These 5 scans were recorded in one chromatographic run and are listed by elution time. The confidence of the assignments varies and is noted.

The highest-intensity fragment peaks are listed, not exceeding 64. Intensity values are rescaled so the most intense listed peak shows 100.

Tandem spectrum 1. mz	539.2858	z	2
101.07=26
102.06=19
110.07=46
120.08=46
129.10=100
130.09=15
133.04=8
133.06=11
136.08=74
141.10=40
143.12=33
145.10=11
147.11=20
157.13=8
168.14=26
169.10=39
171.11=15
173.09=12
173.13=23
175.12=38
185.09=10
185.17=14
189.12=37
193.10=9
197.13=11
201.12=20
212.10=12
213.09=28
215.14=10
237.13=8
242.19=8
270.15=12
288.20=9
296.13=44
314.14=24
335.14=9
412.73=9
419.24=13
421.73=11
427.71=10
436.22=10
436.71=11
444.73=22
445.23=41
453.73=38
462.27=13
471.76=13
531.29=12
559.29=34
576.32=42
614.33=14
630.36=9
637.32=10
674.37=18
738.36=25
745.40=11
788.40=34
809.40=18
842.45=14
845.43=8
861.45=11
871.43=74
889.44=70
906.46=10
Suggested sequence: KIGYNPDTVA (very high)
Marked peaks: {"136.08": "imm Y", "871.43": "b8-H2O", "889.44": "b8", "296.13": "internal-PDT-H2O", "576.32": "b5", "445.23": "b8^2+", "189.12": "y2", "559.29": "b5-NH3", "788.40": "b7", "314.14": "internal-PDT", "171.11": "y2-H2O", "462.27": "b4", "861.45": "a8", "436.71": "b8-NH3^2+", "436.22": "b8-H2O^2+", "335.14": "internal-GYN", "242.19": "b2"}

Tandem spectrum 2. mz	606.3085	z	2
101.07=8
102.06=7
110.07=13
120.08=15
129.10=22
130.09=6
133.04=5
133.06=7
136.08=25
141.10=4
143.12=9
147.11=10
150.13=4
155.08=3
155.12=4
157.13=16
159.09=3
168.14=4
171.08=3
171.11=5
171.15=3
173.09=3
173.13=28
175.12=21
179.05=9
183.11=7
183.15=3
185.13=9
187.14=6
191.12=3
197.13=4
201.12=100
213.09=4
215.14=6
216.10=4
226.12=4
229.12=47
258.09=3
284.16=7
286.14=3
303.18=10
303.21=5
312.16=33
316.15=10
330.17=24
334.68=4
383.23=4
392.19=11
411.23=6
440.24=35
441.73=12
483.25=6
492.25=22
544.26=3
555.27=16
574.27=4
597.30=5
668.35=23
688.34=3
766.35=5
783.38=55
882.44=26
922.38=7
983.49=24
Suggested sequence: DLTVDLDHQR (very high)
Marked peaks: {"201.12": "a2", "783.38": "y6", "229.12": "b2", "440.24": "y3", "312.16": "b3-H2O", "882.44": "y7", "983.49": "y8", "330.17": "b3", "668.35": "y5", "492.25": "y8^2+", "175.12": "y1", "555.27": "y4", "110.07": "imm H", "441.73": "y7^2+", "392.19": "y6^2+", "316.15": "internal-TVD", "303.18": "y2", "101.07": "imm Q", "215.14": "internal-LT", "483.25": "y8-H2O^2+", "187.14": "internal-LT-CO", "411.23": "b4-H2O", "597.30": "p-H2O^2+", "766.35": "y6-NH3", "334.68": "y5^2+", "197.13": "internal-LT-H2O", "544.26": "b5"}

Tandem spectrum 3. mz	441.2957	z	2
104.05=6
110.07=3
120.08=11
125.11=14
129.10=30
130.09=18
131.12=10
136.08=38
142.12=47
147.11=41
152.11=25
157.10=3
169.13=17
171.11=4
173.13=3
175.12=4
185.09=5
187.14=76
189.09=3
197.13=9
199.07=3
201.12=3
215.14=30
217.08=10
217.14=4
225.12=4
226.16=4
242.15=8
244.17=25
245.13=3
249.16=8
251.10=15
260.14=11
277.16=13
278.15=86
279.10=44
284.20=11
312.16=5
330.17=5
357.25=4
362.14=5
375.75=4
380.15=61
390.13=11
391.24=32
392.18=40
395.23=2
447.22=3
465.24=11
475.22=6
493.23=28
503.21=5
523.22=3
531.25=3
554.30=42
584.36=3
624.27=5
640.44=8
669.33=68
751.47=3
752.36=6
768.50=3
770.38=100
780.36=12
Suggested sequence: IQAVLLPK (moderate)
Marked peaks: {"147.11": "y1", "129.10": "y1-H2O", "244.17": "y2", "130.09": "y1-NH3", "640.44": "y6", "242.15": "b2", "225.12": "b2-NH3", "357.25": "y3", "226.16": "y2-H2O", "751.47": "y7-NH3", "768.50": "y7", "395.23": "b4-NH3"}

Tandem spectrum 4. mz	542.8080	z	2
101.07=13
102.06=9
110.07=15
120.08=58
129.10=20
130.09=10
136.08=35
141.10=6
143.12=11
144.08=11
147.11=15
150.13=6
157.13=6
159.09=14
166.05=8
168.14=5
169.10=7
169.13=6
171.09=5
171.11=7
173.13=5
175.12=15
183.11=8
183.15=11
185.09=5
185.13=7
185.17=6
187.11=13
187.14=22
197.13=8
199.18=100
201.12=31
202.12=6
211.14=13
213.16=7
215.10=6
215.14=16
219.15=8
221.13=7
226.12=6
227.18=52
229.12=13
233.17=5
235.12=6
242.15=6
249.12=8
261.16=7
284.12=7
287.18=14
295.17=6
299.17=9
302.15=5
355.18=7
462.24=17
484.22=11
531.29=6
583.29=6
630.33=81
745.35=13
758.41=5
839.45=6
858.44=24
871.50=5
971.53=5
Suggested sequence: LLLDPAWEK (very high)
Marked peaks: {"199.18": "a2", "630.33": "y5", "227.18": "b2", "858.44": "y7", "129.10": "y1-H2O", "462.24": "y3", "147.11": "y1", "159.09": "imm W", "745.35": "y6", "484.22": "internal-PAWE", "130.09": "y1-NH3", "102.06": "imm E", "355.18": "internal-PAW", "284.12": "internal-DPA", "971.53": "y8"}

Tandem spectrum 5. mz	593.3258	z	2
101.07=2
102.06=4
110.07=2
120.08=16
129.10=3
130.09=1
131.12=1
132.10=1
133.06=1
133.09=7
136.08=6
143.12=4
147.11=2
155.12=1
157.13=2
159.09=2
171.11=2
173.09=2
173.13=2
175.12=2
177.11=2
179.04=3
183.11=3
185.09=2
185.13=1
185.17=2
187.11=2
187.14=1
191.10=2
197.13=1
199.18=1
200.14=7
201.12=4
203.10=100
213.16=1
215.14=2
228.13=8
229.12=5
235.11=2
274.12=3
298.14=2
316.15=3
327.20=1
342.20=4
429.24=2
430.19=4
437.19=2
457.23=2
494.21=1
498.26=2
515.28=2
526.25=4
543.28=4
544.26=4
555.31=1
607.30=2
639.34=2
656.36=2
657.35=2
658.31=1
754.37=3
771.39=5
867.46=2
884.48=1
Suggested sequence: NLSDLIDLVPS (very high)
Marked peaks: {"203.10": "y2", "228.13": "b2", "200.14": "a2", "229.12": "internal-DL", "771.39": "b7", "201.12": "internal-LS", "430.19": "b4", "543.28": "b5", "342.20": "internal-DLI", "526.25": "b5-NH3", "316.15": "internal-LSD", "754.37": "b7-NH3", "183.11": "internal-LS-H2O", "429.24": "internal-LSDL", "185.09": "y2-H2O", "867.46": "b8-NH3", "639.34": "b6-NH3", "185.17": "internal-LV-CO", "656.36": "b6", "457.23": "internal-DLID", "515.28": "a5", "173.13": "internal-LS-CO", "298.14": "b3-NH3", "197.13": "internal-VP", "884.48": "b8", "213.16": "internal-LV"}

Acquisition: Source species: Homo sapiens. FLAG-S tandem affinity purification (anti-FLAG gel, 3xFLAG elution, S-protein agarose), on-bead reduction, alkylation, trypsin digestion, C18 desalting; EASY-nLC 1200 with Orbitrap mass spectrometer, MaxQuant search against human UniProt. Sample details: strain: SK-MEL-103; material: cells; treatment: bait: FLAG-S-NRAS Q61R; extract: tandem affinity purification (anti-FLAG then S-protein). The digestion used trypsin. Fragmentation by HCD; spectra measured on Q Exactive.